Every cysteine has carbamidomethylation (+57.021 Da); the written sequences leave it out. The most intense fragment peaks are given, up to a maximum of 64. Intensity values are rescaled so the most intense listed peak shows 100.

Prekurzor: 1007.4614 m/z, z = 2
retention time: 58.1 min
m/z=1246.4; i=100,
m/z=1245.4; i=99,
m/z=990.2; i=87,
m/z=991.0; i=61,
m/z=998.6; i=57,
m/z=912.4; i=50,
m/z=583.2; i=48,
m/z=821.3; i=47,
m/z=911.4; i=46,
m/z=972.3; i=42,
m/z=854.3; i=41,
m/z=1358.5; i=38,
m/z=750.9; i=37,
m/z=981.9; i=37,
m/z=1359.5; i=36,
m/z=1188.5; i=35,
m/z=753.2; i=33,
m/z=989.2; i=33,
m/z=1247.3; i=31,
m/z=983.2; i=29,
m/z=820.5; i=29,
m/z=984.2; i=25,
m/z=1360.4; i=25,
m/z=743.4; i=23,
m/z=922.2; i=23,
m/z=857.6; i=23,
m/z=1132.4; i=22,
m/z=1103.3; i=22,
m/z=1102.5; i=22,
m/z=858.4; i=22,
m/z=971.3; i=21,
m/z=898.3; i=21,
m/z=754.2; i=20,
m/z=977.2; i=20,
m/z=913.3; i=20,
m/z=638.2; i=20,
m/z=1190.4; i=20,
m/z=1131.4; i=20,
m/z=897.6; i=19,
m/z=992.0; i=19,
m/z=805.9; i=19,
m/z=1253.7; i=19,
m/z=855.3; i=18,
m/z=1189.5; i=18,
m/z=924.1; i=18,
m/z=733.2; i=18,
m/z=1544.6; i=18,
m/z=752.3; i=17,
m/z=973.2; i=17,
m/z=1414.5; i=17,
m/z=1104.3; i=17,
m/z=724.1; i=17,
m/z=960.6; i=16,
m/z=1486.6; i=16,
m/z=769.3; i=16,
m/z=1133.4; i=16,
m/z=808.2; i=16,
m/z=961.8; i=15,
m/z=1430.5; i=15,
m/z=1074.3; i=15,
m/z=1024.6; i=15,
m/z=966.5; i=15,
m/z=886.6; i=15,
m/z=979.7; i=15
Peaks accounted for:
1245.4: y13
998.6: parent-H2O 2+
583.2: y5
911.4: y9
854.3: y8
1358.5: y14
1359.5: y14 isotope
1188.5: y12
753.2: y7
1132.4: a13
1103.3: b12
754.2: y7 isotope
638.2: b7-H2O
1131.4: y11
897.6: y19 2+
855.3: y8 isotope
1189.5: y12 isotope
1104.3: b12 isotope
1486.6: y16
769.3: b8
808.2: b9-H2O
1074.3: y10
Possible identities:
  YGSYGGALGGGYGTGLGMYGR (99%)
Calculated monoisotopic mass: 2012.9051 Da | Intensity explained: 37% | Bonds covered: 11 of 20 | Order not fixed by the main ion series: Y1-G2, S3-G5, G6-A7, G15-L16, G17-R21

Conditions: Enzyme: trypsin. Tandem mass spectra were obtained by CID. Expect fragment mass errors of up to 0.5 m/z.